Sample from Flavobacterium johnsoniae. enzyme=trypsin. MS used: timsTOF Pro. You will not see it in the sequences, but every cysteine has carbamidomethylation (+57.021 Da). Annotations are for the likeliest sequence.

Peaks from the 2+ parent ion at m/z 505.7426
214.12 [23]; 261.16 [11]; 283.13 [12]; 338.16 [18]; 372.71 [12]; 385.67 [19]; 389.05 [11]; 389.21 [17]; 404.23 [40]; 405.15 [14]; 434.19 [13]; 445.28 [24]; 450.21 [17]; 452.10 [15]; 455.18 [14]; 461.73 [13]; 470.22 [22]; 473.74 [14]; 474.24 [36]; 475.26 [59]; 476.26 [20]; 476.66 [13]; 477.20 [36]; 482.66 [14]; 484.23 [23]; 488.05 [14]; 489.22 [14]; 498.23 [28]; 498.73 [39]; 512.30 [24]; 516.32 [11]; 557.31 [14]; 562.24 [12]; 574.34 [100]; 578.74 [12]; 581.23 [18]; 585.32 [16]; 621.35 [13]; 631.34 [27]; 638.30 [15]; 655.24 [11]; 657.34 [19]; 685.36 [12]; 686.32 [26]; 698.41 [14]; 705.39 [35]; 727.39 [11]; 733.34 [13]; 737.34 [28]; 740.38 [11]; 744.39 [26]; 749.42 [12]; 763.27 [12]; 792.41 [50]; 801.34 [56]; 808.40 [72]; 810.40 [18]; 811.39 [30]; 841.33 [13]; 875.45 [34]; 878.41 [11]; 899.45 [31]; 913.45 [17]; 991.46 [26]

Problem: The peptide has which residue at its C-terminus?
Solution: R, arginine.

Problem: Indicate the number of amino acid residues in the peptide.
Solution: Peptide length = 10 residues.

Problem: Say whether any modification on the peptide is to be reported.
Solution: Yes. Mods: oxidation on M2.

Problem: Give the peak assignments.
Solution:
- 404.23: y4
- 475.26: y5 +A
- 574.34: y6 +V
- 792.41: y8 +SM
- 470.22: y9(2+) +M(ox)
- 557.31: y6-NH3
- 875.45: y9-CH4SO
- 473.74: prec-CH4SO(2+)

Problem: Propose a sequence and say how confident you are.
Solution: AM(ox)SMVAGTAR
Estimated probability: 95%
Close rivals: none close